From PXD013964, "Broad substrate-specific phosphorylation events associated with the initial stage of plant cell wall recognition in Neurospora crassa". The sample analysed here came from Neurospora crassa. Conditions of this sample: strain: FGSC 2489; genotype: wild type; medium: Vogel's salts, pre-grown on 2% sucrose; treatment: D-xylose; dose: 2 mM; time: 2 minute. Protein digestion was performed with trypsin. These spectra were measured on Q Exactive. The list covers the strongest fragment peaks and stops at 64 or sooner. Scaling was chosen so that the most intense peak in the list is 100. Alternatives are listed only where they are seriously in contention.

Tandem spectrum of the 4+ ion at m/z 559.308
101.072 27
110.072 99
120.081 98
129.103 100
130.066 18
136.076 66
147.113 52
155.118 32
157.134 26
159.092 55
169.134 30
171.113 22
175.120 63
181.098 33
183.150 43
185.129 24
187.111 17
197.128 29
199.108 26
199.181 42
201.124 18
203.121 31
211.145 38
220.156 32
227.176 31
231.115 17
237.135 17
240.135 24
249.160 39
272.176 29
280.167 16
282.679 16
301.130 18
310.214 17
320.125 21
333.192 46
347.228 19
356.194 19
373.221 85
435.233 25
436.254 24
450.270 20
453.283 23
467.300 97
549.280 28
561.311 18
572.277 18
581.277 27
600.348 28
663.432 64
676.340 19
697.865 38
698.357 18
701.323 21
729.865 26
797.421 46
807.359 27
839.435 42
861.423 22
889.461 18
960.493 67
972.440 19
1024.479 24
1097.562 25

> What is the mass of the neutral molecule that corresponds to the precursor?
The m/z less the proton mass (1.00728), all multiplied by 4, is 2233.203 Da.

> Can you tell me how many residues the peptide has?
20 residues long.

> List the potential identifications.
1. KQPIPVLPTVHYNM(ox)GGIPTR (confidence 99%)

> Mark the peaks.
Imm-H = 110.07 | b2-H2O^2 = 120.08 | b4 = 467.30 | y3 = 373.22 | y9-CH4SO = 960.49 | Imm-Y = 136.08 | b6 = 663.43 | y1 = 175.12 | y13-CH4SO^2 = 697.87 | y10-CH4SO^2 = 549.28 | y6 = 600.35 | y10^2 = 581.28 | Imm-Q = 101.07 | y13^2 = 729.87 | PTVH internal = 435.23 | y9 = 1024.48 | b2-NH3 = 240.14 | QPIP internal = 436.25 | y8 = 861.42 | b4-NH3 = 450.27 | y3-NH3 = 356.19 | y10-H2O^2 = 572.28 | IPV internal = 310.21 | y3^2 = 187.11 | b5^2 = 282.68

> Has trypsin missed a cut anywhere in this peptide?
The missed-cleavage count is 1, with no cut after K1.

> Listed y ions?
y1, y3, y6, y8, y9, y10 and y13.

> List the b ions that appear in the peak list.
b4, b5 and b6.